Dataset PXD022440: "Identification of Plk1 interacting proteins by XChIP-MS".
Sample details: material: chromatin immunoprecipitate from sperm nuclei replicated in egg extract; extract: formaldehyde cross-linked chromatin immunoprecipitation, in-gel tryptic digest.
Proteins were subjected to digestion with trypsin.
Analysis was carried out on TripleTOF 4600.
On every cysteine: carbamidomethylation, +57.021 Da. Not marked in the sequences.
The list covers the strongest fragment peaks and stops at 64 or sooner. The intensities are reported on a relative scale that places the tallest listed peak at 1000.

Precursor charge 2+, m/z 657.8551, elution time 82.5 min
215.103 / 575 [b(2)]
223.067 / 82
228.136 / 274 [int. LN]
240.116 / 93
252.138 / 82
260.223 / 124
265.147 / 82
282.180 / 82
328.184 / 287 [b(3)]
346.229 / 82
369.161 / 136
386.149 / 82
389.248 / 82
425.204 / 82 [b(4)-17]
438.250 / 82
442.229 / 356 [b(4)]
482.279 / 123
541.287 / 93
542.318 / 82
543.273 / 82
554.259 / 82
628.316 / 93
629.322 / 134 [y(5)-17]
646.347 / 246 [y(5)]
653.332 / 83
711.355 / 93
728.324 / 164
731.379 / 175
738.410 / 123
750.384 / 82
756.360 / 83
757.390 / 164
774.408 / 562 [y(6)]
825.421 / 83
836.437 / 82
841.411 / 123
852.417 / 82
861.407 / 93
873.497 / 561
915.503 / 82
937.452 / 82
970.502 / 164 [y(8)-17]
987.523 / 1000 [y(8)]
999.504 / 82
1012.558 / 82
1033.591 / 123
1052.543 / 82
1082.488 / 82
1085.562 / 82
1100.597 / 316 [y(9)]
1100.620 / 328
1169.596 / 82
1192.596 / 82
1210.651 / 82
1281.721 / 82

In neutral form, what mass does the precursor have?
1313.696 Da = 2 × (m/z − 1.00728).

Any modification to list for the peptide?
Nope.

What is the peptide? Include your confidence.
1) DVLNVQEQELK [98%]

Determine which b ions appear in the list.
b2, b3 and b4.

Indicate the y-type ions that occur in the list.
y5, y6, y8 and y9.

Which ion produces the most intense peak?
m/z 987.523 is identified as y(8), representing the last 8 residues (NVQEQELK), charge 1+.